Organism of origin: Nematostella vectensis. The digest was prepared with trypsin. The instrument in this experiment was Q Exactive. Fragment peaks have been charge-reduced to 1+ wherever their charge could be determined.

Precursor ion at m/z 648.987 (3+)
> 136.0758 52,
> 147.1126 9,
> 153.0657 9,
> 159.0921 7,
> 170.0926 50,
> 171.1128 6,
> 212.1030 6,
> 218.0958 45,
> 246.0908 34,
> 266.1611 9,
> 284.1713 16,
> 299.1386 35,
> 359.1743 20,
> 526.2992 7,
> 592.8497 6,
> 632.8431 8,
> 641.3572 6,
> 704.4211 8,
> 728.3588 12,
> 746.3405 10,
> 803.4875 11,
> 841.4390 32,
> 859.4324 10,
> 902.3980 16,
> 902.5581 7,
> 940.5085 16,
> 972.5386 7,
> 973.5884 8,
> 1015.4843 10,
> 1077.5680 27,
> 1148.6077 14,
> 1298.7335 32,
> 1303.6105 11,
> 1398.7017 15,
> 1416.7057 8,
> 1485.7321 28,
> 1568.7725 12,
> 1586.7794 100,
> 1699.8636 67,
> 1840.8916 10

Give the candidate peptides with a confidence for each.
NMITSSYAHVLSDEIHK (99%)

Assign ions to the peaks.
136.0758 [Imm-Y], 147.1126 [y1], 218.0958 [a2], 246.0908 [b2], 266.1611 [y2-H2O], 284.1713 [y2], 359.1743 [b3], 526.2992 [y4], 728.3588 [y6], 841.4390 [y7], 940.5085 [y8], 1077.5680 [y9], 1148.6077 [y10], 1398.7017 [y12], 1485.7321 [y13], 1568.7725 [y14-H2O], 1586.7794 [y14], 1699.8636 [y15]